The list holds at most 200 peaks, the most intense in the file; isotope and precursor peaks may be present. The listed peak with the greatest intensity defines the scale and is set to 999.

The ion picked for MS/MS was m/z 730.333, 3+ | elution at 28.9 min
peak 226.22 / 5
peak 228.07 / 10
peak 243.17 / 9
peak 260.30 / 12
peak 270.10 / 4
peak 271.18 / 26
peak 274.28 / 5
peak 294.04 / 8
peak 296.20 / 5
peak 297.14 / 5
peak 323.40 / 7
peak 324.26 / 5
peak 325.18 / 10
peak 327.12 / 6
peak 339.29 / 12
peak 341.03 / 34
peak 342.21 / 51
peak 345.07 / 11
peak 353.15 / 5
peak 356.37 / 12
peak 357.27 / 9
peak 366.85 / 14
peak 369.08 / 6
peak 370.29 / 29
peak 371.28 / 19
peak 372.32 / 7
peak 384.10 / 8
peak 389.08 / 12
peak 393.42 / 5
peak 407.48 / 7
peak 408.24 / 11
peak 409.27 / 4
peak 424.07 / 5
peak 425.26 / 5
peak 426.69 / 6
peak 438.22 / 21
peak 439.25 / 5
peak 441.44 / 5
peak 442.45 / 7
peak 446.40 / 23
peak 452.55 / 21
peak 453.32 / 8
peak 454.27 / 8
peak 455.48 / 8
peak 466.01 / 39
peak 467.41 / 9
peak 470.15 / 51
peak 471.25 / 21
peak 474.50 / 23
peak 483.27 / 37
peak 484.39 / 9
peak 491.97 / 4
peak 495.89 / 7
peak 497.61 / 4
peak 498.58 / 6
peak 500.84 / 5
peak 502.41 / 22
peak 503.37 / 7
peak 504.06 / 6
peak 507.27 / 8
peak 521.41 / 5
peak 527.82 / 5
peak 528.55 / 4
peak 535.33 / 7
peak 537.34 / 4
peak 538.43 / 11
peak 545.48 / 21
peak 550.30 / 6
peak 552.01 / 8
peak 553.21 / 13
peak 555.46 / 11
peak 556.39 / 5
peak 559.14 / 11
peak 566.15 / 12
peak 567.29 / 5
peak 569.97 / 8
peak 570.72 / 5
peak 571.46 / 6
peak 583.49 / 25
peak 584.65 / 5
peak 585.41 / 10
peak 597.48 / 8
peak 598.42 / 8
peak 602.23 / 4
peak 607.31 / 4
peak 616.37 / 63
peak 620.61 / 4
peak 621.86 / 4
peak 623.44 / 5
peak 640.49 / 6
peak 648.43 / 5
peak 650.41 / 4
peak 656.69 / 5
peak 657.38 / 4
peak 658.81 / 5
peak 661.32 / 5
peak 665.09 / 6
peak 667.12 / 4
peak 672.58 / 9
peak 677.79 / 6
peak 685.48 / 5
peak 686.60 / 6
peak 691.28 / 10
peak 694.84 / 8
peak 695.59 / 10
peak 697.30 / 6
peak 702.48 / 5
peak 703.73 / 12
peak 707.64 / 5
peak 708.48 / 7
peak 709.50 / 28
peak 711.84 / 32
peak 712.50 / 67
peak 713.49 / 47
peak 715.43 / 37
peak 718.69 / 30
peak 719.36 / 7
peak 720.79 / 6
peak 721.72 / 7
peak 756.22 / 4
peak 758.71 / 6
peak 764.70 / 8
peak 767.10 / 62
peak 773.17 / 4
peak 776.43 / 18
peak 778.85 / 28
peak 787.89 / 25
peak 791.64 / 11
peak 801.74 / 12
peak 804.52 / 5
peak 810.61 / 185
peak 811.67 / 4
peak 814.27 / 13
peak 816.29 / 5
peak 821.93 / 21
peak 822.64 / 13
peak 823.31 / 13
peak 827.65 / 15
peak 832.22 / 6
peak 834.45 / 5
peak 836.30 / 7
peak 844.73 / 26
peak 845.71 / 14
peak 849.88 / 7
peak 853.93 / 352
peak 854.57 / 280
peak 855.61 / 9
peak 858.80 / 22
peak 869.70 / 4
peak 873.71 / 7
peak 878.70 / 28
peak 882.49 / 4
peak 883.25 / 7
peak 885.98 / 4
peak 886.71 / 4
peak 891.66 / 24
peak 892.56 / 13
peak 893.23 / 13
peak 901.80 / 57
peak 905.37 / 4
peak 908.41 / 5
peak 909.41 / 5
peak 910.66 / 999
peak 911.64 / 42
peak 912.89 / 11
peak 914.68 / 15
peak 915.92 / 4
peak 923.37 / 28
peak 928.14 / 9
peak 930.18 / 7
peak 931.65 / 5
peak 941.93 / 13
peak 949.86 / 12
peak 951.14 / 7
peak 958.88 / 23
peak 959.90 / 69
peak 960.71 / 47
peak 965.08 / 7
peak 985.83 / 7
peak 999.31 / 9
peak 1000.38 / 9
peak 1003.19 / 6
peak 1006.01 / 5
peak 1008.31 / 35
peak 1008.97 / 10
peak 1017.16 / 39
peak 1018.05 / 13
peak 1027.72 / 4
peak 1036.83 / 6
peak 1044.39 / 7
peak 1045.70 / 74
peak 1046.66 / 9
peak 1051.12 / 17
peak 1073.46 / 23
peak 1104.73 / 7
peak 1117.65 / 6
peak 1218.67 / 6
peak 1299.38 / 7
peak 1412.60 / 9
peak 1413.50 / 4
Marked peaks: 271.18 b3, 370.29 b4, 446.40 y7++, 483.27 b5, 484.39 b5 isotope, 709.50 y11++, 767.10 y12++, 810.61 y13++, 853.93 y14++, 910.66 y15++, 959.90 y16++, 1017.16 y17++, 1045.70 y18++
Possible sequences:
1) VGNVLSSDTFYDDRPDNM[Oxidation]K (99%)
Modified residues: oxidation on M18; Matched intensity: 44%; Organism: Anaerotignum neopropionicum; Observed mass: 2187.977 Da; Stretches of unproven order: T9-D12, D13-K19

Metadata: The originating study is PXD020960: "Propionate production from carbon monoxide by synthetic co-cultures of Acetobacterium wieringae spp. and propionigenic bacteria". Species listed for the study: Acetobacterium wieringae and Anaerotignum neopropionicum DSM 3847. Cell pellets lysed in SDS buffer with sonication; 60 µg protein run shortly on SDS-PAGE, lane cut into four slices, reduced, alkylated, in-gel trypsin digested, C18 cleanup; nanoLC C18 reversed phase, LTQ-Orbitrap XL positive mode, data-dependent CID MS/MS, label-free quantitation. Sample details: strain: Acetobacterium wieringae strain JM + Anaerotignum neopropionicum DSM 3847; material: cell pellet; treatment: carbon monoxide with 20 mM acetate; medium: basal medium with 1 mM formate, 0.1 g/L yeast extract, 20 mM acetate, CO/N2/CO2 (50:30:20) headspace; time: day 15; extract: SDS lysate, in-gel trypsin digest; fraction: gel slice 3. Proteolysis was carried out with trypsin. Fragmentation by CID. Low-resolution MS/MS; allow 0.5 m/z on fragment masses.